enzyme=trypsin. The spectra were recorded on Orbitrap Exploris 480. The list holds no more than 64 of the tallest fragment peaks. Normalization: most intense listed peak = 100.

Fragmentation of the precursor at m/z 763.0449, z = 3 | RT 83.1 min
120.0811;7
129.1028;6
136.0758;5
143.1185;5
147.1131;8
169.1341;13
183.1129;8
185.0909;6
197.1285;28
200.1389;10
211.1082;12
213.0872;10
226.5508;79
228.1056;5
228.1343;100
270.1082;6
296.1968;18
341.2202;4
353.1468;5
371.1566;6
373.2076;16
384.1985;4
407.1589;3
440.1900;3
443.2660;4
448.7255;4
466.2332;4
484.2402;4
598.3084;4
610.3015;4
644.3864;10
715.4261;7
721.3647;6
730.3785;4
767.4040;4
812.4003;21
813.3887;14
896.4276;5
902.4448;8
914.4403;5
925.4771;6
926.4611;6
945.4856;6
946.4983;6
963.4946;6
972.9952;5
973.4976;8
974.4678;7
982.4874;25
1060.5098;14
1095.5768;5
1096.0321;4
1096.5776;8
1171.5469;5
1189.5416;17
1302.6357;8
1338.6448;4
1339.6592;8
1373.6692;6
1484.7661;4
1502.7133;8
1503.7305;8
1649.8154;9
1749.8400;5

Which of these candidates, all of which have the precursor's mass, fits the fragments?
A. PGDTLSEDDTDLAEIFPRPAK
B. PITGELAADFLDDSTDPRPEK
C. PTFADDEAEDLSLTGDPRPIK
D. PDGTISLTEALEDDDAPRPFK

Which one? D, PDGTISLTEALEDDDAPRPFK.

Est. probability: 0.99
Ion assignments: 147.1131 is y1; 644.3864 is y5; 715.4261 is y6; 945.4856 is y8; 1060.5098 is y9; 1189.5416 is y10; 1302.6357 is y11; 1373.6692 is y12; 1502.7133 is y13; 902.4448 is y16++; 213.0872 is b2; 270.1082 is b3; 371.1566 is b4; 484.2402 is b5; 914.4403 is b9; 129.1028 is y1-H2O; 1171.5469 is y10-H2O; 353.1468 is b4-H2O; 466.2332 is b5-H2O; 896.4276 is b9-H2O; 185.0909 is a2; 120.0811 is imm(F)